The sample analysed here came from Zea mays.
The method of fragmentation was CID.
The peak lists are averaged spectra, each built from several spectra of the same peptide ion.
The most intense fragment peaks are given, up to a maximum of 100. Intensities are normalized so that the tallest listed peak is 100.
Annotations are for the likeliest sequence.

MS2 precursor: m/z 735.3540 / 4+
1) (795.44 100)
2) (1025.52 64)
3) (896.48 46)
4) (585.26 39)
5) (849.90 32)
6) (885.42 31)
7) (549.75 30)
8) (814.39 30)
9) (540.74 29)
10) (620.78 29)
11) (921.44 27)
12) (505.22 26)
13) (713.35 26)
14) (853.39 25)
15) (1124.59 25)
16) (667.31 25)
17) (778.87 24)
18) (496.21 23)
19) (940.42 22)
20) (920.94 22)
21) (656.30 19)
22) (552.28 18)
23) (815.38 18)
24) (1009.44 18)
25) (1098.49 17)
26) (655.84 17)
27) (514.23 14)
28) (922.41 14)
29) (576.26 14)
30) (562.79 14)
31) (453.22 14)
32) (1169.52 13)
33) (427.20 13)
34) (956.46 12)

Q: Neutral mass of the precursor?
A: Result 2937.387 Da; calc: (m/z − 1.00728) × 4.

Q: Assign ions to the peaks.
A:
y7 795.44
y8 +T 896.48
y9 +E 1025.52
y10 +V 1124.59
y10^2 562.79
y11^2 +W 655.84
y12^2 +D 713.35
y13^2 +M 778.87
y14^2 +A 814.39
y15^2 +A 849.90
y16^2 +A 885.42
y17^2 +A 920.94
y18^2 +A 956.46
b4 453.22
b5 +V 552.28
b6 +D 667.31
b7 +W 853.39
b7^2 427.20
b8 +S 940.42
b9^2 +S 514.23
b10 +A 1098.49
b10^2 549.75
b11 +A 1169.52
b11^2 585.26
b12^2 +A 620.78
b13^2 +A 656.30
b8-H2O 922.41
b9-H2O 1009.44
b9-H2O^2 505.22
b10-H2O^2 540.74
b11-H2O^2 576.26
y17^2 13C 921.44

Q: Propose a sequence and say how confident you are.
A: PFHAVDWSSAAAAAMDWVETPSSHVLR
Confidence: near certain, 99%
Lower-ranked matches: none

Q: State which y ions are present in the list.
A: y7, y8, y9, y10, y11, y12, y13, y14, y15, y16, y17 and y18.

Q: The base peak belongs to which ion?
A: Peak m/z 795.44 -> y7: the last 7 residues (PSSHVLR), charge 1+.

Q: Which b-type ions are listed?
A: b4, b5, b6, b7, b8, b9, b10, b11, b12 and b13.

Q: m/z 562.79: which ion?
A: What appears at m/z 562.79 is y10^2, namely the last 10 residues (VETPSSHVLR), charge 2+.